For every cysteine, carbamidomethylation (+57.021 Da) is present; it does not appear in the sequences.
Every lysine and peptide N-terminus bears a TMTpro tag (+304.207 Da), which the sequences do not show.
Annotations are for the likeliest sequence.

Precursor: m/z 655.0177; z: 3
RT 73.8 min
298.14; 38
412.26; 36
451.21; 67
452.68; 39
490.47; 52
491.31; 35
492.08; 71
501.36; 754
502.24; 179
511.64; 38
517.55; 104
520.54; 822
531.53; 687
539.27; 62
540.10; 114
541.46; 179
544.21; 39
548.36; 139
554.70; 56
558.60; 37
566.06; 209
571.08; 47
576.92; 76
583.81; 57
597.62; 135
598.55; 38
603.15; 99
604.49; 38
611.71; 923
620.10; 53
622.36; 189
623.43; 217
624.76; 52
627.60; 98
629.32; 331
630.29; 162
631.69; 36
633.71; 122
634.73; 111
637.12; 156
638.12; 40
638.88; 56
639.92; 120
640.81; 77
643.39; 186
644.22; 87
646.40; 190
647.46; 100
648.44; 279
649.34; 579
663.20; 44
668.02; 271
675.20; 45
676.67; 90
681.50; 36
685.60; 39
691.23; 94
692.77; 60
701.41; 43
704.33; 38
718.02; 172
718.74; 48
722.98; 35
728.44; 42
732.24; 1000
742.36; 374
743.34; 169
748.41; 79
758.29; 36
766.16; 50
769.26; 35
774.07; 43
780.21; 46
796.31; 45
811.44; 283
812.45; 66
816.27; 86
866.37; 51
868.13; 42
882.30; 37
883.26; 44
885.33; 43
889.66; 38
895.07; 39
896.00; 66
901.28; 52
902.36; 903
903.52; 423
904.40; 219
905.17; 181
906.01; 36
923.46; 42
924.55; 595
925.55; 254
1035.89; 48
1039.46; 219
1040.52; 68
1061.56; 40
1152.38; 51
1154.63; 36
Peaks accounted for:
| m/z | ion |
|---|---|
| 501.36 | y5 |
| 502.24 | y5+i |
| 520.54 | y9^2 |
| 531.53 | b6^2 |
| 576.92 | y10^2 |
| 611.71 | b7^2 |
| 629.32 | y6 |
| 630.29 | y6+i |
| 648.44 | b3 |
| 649.34 | precursor-18^3 |
| 668.02 | b8^2 |
| 732.24 | b9^2 |
| 742.36 | y7 |
| 743.34 | y7+i |
| 811.44 | b4 |
| 812.45 | b4+i |
| 816.27 | b11^2 |
| 895.07 | b13^2 |
| 902.36 | y8 |
| 903.52 | y8+i |
| 924.55 | b5 |
| 925.55 | b5+i |
| 1039.46 | y9 |
| 1040.52 | y9+i |
| 1061.56 | b6 |
Peptide matches:
* LTEYIHCLQPATGR (secure, 99%)
PTMs: only the fixed ones | Share of listed intensity explained: 63% | Cleavages seen: 9 of 13 | Protein: Nuclear envelope phosphatase-regulatory subunit 1 (CNEP1R1, Q8N9A8) | Protein positions: 17-30 | Organism: Homo sapiens | Precursor neutral mass: 1962.031 Da | Order not fixed by the main ion series: L1-E3, P10-A11, T12-G13

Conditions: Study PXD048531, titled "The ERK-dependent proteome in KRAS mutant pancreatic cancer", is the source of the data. The sample material stems from Homo sapiens. Proteins were subjected to digestion with trypsin. Note that the data were acquired on Orbitrap Fusion Lumos with CID fragmentation. MS2 resolution: low (0.5 m/z tolerance).